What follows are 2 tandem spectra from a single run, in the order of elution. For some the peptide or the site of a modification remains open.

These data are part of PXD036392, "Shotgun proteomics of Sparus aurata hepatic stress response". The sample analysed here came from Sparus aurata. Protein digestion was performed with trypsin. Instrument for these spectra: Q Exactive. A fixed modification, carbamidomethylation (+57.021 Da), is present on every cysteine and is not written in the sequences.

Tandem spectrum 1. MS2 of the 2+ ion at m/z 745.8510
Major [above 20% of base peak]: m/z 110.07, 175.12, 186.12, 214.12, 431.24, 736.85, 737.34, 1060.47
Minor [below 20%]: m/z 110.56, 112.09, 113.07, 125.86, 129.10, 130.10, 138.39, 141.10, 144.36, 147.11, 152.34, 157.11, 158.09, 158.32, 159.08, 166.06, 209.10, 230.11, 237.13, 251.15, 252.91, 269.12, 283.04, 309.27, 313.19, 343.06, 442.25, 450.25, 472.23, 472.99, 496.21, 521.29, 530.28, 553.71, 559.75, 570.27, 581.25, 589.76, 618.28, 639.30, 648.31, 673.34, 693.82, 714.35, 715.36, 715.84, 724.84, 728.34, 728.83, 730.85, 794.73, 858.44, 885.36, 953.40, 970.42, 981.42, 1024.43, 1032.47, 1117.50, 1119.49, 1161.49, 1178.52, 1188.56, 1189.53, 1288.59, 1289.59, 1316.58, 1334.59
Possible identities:
1. NVVHASDSVEGAQR with a sodium ion in place of a proton (+21.982 Da); the site is not settled, probability 0.90
Protein: Nucleoside diphosphate kinase (NME4, A0A671W9T0)
Location: 155-168
Matched peaks: 110.07 H immonium; 112.09 R-NH3 immonium; 157.11 y(1)-H2O+; 158.09 y(1)-NH3+; 159.08 int. AS; 175.12 y(1)+; 186.12 a(2)+; 209.10 int. HA; 214.12 b(2)+; 237.13 int. VH; 313.19 b(3)+; 431.24 y(4)+; 450.25 b(4)+; 521.29 b(5)+; 581.25 y(11)-NH3++; 589.76 y(11)++; 639.30 y(12)++; 736.85 prec-H2O++; 737.34 prec-NH3++; 953.40 y(9)-NH3+; 970.42 y(9)+; 1024.43 y(10)-NH3+; 1032.47 a(10)+; 1060.47 b(10)+; 1117.50 b(11)+; 1161.49 y(11)-NH3+; 1178.52 y(11)+; 1288.59 a(13)+; 1289.59 a(13)+ M+1; 1316.58 b(13)+

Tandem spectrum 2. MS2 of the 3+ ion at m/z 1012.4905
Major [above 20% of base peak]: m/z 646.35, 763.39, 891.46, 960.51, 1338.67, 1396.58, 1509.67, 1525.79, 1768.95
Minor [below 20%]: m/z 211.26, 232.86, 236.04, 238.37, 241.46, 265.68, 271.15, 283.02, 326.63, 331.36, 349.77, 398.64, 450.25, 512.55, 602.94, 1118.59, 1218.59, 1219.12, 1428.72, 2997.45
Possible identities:
1. SIDDLDEEENHVLPPLEESQVTQELR at M+1, probability 0.60
Matched peaks: 646.35 y(5)+; 763.39 y(13)++; 960.51 y(8)+; 1218.59 y(10)+; 1396.58 b(12)+; 1428.72 y(12)+; 1509.67 b(13)+; 1525.79 y(13)+